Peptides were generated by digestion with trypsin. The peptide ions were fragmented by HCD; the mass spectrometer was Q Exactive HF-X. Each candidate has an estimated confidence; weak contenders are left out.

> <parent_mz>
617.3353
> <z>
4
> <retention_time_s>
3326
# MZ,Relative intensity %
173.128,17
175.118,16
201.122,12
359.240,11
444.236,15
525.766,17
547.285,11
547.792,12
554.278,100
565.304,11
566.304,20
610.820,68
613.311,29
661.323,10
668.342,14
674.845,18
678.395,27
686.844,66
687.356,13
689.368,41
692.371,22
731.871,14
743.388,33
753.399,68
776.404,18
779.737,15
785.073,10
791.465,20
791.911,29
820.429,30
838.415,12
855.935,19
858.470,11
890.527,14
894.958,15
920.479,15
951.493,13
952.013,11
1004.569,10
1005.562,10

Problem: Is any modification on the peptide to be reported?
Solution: Nope.

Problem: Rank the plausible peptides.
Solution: IGGSIHLIVNNQLGYTTPAERGR
Probability correct: 0.99
Close rivals: -

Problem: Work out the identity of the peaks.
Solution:
173.128 → internal-SI-28
175.118 → y1
201.122 → internal-SI
444.236 → y8(2+)
525.766 → y9(2+)
547.285 → b6-18
554.278 → y10(2+)
565.304 → b6
610.820 → y11(2+)
668.342 → y6-17
674.845 → y12(2+)
678.395 → b7
731.871 → y13(2+)
785.073 → y22(3+)
791.465 → b8
838.415 → y15(2+)
890.527 → b9
894.958 → y16(2+)
951.493 → y17(2+)
1004.569 → b10

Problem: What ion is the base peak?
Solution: mz=554.278; ion=y10(2+); description=the last 10 residues (GYTTPAERGR), charge 2+